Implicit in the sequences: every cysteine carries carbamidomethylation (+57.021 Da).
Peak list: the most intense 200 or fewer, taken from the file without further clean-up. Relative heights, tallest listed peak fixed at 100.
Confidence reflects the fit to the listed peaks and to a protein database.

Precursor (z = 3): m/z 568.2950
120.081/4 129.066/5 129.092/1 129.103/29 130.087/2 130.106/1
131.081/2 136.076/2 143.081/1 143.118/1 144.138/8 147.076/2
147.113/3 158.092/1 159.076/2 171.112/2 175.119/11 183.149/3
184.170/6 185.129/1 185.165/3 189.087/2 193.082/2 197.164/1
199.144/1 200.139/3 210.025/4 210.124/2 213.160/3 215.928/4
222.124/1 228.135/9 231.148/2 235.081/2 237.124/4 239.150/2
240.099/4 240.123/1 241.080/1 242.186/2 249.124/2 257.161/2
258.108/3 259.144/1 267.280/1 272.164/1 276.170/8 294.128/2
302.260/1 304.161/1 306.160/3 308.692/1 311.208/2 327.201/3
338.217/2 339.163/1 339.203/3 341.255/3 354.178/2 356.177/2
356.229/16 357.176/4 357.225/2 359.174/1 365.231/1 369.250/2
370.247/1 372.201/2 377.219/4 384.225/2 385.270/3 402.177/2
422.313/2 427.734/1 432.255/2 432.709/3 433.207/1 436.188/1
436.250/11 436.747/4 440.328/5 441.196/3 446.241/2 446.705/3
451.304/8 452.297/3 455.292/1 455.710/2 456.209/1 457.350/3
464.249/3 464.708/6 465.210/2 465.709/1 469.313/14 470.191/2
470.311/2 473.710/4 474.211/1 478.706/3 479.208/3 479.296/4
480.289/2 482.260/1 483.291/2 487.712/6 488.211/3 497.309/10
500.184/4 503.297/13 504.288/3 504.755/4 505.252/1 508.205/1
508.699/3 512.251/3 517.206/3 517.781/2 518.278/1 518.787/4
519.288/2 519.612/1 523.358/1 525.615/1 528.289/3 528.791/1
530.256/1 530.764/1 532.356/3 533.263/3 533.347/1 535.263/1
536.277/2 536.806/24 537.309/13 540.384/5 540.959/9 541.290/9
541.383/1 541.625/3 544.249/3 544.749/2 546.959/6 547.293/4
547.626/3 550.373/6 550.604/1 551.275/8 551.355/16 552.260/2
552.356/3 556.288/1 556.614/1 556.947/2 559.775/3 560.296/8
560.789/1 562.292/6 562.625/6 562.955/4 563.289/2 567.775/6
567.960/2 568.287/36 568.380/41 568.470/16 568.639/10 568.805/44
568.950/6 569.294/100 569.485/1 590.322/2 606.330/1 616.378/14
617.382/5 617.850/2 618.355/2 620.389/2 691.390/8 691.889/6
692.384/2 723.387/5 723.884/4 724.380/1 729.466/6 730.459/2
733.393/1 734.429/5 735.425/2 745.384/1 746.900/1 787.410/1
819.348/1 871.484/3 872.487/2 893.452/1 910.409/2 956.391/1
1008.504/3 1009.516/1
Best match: EQFM[Oxidation]REHLIAKER - very high
PTMs: oxidation on M4 | Share of listed intensity explained: 18% | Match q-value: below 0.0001 | From protein: Uncharacterized protein (Esi_0228_0033, D7FS72) | Position in protein: 38-50 | Species: Ectocarpus siliculosus | Neutral mass: 1701.863 Da
Annotated peaks:
y1	175.119
y2	304.161
y3	432.255
y4	503.297
y5	616.378
y5 2+	308.692
y6	729.466
y6 2+	365.231
y11 2+	723.387
y12 2+	787.410
b2	258.108
b7 2+	487.712
b8 2+	544.249
y1-NH3	158.092
y6-H2O 2+	356.229
y11-CH4SO 2+	691.390
b2-H2O	240.099
b2-NH3	241.080
b4-CH4SO	488.211
b6-H2O	819.348
b7-H2O 2+	478.706
precursor-CH4SO 3+	546.959
precursor-H2O 3+	562.292
imm(F)	120.081
b7-H2O 2+ iso1	479.208
b8 2+ iso1	544.749
precursor-CH4SO 3+ iso1	547.293
precursor-CH4SO 3+ iso2	547.626
precursor-H2O 3+ iso1	562.625
precursor-H2O 3+ iso2	562.955
precursor-H2O 3+ iso3	563.289
y5 iso1	617.382
y11-CH4SO 2+ iso1	691.889
y11-CH4SO 2+ iso2	692.384
y11 2+ iso1	723.884
y11 2+ iso2	724.380

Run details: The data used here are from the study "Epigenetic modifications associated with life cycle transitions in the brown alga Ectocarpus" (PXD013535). This one is from Ectocarpus siliculosus. Protease: trypsin. Instrument used: Q Exactive HF-X. Fragmentation used: HCD.